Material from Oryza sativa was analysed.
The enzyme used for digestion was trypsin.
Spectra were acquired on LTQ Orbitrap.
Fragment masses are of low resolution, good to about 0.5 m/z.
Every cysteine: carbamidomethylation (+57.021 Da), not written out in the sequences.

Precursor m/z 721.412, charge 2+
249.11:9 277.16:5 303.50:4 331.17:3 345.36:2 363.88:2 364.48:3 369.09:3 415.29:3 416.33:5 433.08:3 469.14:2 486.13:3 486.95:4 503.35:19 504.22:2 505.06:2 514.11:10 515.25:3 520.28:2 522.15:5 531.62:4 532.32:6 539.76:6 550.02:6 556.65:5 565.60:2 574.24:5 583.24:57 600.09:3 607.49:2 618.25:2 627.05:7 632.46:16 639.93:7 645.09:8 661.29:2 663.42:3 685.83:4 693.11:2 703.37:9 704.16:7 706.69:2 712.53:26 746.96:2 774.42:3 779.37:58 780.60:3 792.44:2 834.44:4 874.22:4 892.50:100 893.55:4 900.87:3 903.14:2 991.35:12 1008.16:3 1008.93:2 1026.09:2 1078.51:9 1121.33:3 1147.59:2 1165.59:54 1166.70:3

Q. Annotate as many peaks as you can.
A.
m/z 249.11: a2
m/z 277.16: b2
m/z 416.33: y3
m/z 433.08: b4-18
m/z 503.35: y4
m/z 504.22: y4 13C
m/z 532.32: b5-18
m/z 583.24: y10^2+
m/z 632.46: y5
m/z 639.93: y11^2+
m/z 663.42: b6
m/z 712.53: parent-18^2+
m/z 779.37: y6
m/z 792.44: b7-18
m/z 892.50: y7
m/z 893.55: y7 13C
m/z 991.35: y8
m/z 1078.51: y9
m/z 1147.59: y10-18
m/z 1165.59: y10
m/z 1166.70: y10 13C

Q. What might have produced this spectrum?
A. YLSSVLFESIKR
Match probability: 99%

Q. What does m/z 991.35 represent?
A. m/z 991.35 corresponds to y8, i.e. the last 8 residues (VLFESIKR), charge 1+.

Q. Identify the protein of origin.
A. Cysteine synthase (RCS3, Q9XEA8), residues 305 to 316; the same sequence is also encoded elsewhere (other genes: 1).

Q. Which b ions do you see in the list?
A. b2 and b6.

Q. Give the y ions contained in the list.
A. y3, y4, y5, y6, y7, y8, y9, y10 and y11.